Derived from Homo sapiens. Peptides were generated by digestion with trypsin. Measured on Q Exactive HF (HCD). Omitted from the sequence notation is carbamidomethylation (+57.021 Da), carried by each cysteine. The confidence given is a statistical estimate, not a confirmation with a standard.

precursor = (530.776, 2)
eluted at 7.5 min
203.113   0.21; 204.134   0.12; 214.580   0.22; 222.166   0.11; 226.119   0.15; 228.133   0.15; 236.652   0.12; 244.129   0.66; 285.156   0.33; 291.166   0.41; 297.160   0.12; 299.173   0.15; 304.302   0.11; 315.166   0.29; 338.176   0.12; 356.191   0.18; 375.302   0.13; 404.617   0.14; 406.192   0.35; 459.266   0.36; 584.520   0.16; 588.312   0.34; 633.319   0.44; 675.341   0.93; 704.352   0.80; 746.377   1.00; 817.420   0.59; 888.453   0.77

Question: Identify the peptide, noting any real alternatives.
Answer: TAAAASEK[Acetyl]NR
ID confidence: confident, 99%

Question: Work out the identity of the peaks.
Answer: [(746.38, "y6+"), (675.34, "y5+"), (888.45, "y8+"), (244.13, "b3+"), (817.42, "y7+"), (459.27, "y3+"), (588.31, "y4+"), (285.16, "internal K[Acetyl]N"), (315.17, "b4+"), (226.12, "b3-H2O+"), (297.16, "b4-H2O+"), (338.18, "y5++")]